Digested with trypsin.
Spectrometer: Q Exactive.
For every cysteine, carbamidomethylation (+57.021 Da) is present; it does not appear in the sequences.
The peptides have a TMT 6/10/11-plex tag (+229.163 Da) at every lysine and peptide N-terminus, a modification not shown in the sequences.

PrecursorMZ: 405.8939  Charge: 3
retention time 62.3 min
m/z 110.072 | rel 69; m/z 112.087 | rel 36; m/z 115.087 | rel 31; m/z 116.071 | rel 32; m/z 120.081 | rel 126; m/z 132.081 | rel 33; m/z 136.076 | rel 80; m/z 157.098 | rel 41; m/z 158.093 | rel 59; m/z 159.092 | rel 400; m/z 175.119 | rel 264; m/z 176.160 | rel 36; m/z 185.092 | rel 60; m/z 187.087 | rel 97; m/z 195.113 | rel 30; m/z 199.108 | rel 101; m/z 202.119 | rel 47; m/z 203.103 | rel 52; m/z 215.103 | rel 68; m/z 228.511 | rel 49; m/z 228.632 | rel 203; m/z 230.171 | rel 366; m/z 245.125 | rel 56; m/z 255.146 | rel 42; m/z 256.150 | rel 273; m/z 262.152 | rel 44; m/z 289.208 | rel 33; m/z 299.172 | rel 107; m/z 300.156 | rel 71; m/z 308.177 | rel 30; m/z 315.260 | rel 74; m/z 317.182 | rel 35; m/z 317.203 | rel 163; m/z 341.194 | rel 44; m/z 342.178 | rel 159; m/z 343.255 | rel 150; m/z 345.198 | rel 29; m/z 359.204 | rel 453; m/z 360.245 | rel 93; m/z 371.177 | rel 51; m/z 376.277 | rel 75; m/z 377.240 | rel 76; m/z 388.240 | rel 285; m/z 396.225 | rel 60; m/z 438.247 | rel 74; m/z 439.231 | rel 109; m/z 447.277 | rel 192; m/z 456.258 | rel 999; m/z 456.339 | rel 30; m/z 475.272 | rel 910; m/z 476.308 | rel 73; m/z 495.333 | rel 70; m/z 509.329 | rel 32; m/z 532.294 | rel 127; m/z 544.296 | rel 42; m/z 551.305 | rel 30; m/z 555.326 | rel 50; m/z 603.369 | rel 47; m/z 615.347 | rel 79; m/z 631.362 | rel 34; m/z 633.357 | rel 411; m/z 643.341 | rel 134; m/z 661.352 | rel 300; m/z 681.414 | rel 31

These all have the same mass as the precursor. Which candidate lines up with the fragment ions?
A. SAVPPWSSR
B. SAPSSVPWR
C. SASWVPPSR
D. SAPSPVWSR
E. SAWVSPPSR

Answer: C

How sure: confident, 99%
Ion assignments:
Imm-R-NH3 112.09
internal-PS-CO 157.10
y1-NH3 158.09
Imm-W 159.09
y1 175.12
internal-PS 185.09
internal-PP 195.11
y4²⁺ 228.63
cleaved tag 230.17
y2-NH3 245.13
y2 262.15
a1 289.21
b1 317.20
y3-H2O 341.19
y3-NH3 342.18
y3 359.20
a2 360.25
b2 388.24
y4-H2O 438.25
y4-NH3 439.23
a3 447.28
y4 456.26
b3 475.27
y5 555.33
a4 633.36
b4-H2O 643.34
b4 661.35